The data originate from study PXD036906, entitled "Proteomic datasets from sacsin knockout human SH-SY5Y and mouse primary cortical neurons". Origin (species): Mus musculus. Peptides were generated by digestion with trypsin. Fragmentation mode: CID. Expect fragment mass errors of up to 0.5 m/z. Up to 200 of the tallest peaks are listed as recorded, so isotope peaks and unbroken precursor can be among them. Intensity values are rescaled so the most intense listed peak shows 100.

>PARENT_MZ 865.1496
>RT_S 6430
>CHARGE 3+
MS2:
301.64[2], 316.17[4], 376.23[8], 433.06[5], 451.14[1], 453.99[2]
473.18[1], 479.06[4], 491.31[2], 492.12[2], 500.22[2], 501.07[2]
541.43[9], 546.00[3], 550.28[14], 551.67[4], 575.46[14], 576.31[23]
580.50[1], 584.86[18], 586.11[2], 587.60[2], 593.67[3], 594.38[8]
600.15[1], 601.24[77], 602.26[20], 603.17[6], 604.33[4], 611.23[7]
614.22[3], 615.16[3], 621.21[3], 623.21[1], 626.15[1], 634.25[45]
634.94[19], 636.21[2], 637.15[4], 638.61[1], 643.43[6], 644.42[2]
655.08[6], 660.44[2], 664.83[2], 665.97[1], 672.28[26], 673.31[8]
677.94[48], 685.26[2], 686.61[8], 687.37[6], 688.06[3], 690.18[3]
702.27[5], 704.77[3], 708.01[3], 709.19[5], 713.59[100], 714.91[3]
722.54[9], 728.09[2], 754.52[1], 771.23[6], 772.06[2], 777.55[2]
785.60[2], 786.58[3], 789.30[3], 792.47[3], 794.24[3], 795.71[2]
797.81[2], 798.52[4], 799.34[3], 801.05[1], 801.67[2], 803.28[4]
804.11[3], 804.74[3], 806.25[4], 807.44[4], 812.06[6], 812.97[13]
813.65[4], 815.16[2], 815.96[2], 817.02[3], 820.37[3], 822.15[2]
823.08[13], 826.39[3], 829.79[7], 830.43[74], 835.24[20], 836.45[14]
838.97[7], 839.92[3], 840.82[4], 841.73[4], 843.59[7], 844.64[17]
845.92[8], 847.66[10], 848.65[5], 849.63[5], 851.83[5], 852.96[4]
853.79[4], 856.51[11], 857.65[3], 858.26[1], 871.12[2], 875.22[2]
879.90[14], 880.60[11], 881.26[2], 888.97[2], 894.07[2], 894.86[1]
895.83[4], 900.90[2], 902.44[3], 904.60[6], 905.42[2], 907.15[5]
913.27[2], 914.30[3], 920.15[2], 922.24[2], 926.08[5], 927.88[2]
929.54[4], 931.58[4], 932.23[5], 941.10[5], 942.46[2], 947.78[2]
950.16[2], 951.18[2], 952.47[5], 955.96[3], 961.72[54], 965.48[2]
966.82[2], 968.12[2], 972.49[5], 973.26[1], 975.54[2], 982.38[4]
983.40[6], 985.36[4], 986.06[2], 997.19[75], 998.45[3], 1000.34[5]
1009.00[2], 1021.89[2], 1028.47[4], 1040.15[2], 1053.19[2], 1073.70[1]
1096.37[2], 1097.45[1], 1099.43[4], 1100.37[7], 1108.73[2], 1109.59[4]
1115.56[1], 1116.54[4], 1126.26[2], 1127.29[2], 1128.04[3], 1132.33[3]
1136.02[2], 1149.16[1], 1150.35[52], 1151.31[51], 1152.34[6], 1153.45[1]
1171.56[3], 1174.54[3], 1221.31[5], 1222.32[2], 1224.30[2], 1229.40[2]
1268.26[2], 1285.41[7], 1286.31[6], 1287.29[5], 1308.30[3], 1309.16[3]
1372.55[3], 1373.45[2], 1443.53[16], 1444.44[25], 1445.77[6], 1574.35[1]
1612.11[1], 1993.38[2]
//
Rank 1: [+42.0106]-AAPRPPPAISVSVSAPAFYAPQK[+229.1629] [almost certain, 99%]
Modified residues: acetylation on the N-terminus and a TMT 6/10/11-plex tag on K23 | Elemental formula: C118[13C]4H190N29[15N]O32 | Theoretical neutral mass: 2592.4267 Da | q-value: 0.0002 | Protein: Zyxin (Zyx, Q62523) | Protein's organism: Mus musculus | Observed mass: 2592.427 Da | Order not shown by the fragments: A1-I9, P16-A17, P21-K23
What each peak is: 713.59 = b15-H2O 2+ or b15-NH3 2+, 601.24 = y3, 997.19 = b20 2+, 961.72 = b19 2+, 1150.35 = y8, 677.94 = b14-H2O 2+, 634.25 = b13-H2O 2+, 672.28 = y4, 835.24 = y5, 602.26 = y3 M+1, 584.86 = b12-H2O 2+, 1443.53 = b15, 879.90 = b18 2+, 575.46 = y8 2+, 550.28 = b11 2+, 722.54 = b15 2+, 686.61 = b14 2+, 673.31 = y4 M+1, 1285.41 = b13, 1286.31 = b13 M+1, 1000.34 = b10, 806.25 = b17 2+, 840.82 = y14 2+, 1099.43 = b11, 593.67 = b12 2+, 1372.55 = b14, 615.16 = b6-NH3, 1373.45 = b14 M+1